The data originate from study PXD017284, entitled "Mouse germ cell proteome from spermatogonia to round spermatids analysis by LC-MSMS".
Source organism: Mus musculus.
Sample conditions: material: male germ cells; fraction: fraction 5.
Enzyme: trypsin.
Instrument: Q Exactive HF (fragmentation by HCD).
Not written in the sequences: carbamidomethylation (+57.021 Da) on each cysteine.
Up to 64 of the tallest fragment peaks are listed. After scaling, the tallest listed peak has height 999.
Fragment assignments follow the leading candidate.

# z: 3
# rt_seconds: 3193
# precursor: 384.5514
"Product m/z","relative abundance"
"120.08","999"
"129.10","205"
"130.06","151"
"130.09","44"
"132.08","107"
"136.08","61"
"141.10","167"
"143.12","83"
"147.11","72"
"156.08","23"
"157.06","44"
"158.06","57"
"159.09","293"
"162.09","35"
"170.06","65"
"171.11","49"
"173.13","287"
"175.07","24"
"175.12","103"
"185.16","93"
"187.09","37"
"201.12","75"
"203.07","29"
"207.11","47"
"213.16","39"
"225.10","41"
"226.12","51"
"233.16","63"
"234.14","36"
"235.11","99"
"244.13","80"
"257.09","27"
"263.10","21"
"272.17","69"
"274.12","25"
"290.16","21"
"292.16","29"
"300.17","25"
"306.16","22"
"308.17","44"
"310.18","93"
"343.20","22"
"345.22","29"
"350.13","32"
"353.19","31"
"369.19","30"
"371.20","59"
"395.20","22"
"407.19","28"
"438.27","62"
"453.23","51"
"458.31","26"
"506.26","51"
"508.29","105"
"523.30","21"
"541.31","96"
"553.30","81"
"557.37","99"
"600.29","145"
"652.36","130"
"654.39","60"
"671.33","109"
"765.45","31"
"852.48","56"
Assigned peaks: y(1) 147.11 | y(2) 310.18 | y(3) 438.27 | y(4) 553.30 | y(5) 652.36 | y(6) 765.45 | y(7) 852.48 | b(2) 300.17 | y(1)-H2O 129.10 | y(1)-NH3 130.09 | y(2)-H2O 292.16 | b(3)-H2O 369.19 | a(2) 272.17 | imm Y 136.08 | imm W 159.09
Best candidate: LWSIVDKYK
Est. probability: 0.99
Could also be: n/a
Mods: none; Elemental formula: C56H86N12O14; Precursor mass error: -5.4 ppm; Explained intensity: 24%; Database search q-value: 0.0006; Observed mass: 1150.632 Da
Likely interfering peptide: FSDFLGLHSK (3+), giving y(2) 234.14 | b(2) 235.11 | b(3) 350.13 | y(3) 371.20 | y(5) 541.31 | y(6) 654.39